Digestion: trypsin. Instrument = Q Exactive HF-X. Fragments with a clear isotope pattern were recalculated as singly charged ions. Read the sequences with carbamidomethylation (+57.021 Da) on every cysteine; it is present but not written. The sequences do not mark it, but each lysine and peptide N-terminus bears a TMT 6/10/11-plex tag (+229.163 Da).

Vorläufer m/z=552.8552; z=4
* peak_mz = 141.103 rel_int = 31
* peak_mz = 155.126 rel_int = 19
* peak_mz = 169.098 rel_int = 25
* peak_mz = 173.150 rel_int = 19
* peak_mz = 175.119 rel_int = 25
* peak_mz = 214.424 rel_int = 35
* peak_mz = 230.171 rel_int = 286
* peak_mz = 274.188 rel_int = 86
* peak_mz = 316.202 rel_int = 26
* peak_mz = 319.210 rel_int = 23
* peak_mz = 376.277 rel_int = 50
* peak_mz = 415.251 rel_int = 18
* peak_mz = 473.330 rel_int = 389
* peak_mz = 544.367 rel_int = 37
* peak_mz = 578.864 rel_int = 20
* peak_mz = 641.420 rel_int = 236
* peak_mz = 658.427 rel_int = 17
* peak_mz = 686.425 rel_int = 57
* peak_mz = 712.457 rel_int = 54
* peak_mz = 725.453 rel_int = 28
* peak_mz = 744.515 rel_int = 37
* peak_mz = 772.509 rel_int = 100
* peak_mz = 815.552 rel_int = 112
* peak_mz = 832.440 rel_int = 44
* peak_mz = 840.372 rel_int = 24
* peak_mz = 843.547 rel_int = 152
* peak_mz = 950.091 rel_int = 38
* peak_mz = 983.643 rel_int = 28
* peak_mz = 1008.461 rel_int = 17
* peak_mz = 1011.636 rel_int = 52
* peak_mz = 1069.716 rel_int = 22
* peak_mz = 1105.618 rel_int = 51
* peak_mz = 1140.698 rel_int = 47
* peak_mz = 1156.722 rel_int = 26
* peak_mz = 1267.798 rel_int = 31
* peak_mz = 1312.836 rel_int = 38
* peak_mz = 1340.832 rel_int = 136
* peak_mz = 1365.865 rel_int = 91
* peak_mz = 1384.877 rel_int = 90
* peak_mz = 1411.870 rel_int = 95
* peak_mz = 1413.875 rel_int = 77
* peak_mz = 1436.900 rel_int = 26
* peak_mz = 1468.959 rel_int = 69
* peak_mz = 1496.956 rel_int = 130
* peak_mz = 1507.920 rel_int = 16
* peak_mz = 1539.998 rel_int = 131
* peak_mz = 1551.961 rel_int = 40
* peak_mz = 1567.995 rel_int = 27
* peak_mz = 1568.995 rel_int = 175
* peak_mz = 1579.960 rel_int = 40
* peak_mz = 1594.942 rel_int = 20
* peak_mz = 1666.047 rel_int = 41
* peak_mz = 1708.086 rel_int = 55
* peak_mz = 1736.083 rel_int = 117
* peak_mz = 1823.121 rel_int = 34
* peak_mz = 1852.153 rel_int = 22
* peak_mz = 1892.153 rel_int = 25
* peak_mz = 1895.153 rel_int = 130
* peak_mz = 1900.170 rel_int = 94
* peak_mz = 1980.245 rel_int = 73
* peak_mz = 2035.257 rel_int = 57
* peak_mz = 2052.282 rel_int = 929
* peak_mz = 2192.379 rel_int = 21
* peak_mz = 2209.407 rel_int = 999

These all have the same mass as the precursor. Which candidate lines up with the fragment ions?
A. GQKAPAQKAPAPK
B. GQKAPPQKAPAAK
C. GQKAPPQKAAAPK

The peptide is GQKAPAQKAPAPK (A). Series b and y, matched ions: 15 for A, 7 for B and 10 for C.

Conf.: 99%
Fragment annotation:
376.277  y1
473.330  y2
544.367  y3
641.420  y4
712.457  y5
1069.716  y6
1365.865  y9
1436.900  y10
415.251  b2
772.509  b3
843.547  b4
1011.636  b6
1496.956  b8
1567.995  b9
1736.083  b11
744.515  a3
815.552  a4
983.643  a6
1468.959  a8
1539.998  a9
1708.086  a11
725.453  int PAQKA
230.171  cleaved tag